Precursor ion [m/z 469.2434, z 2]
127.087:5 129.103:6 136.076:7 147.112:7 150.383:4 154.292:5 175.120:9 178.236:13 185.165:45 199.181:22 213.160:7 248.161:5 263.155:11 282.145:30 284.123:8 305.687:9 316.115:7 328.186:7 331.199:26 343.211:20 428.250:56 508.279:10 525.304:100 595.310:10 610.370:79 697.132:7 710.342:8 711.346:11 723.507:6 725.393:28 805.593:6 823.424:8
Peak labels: y1-H2O 129.103; y1 147.112; y5^2+ 263.155; b3 282.145; y3 331.199; y4 428.250; y5-NH3 508.279; y5 525.304
Hits:
- [Gln->pyro-Glu]-QAVMPPPSK - 98%
Modified residues: cyclisation to pyroglutamate on the N-terminus; Calculated mass: 936.4739 Da; Error: -1.7 ppm; Share of listed intensity explained: 42%; Bond coverage: 5 of 8; Taxon: Trichoplusia ni; Precursor neutral mass: 936.472 Da; Order taken from the database: Q1-V3, P7-S8

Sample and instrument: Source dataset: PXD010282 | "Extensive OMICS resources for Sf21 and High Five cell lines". The study covers Spodoptera frugiperda and Trichoplusia ni. Sample conditions: strain: High Five; material: cells; extract: tryptic peptides, high pH reversed-phase prefractionated; method: MaxQuant Andromeda peak list, HCD FTMS. Digestion was done with trypsin. These are deconvoluted peaks, so an ion of higher charge, the precursor included, can appear at its 1+ m/z.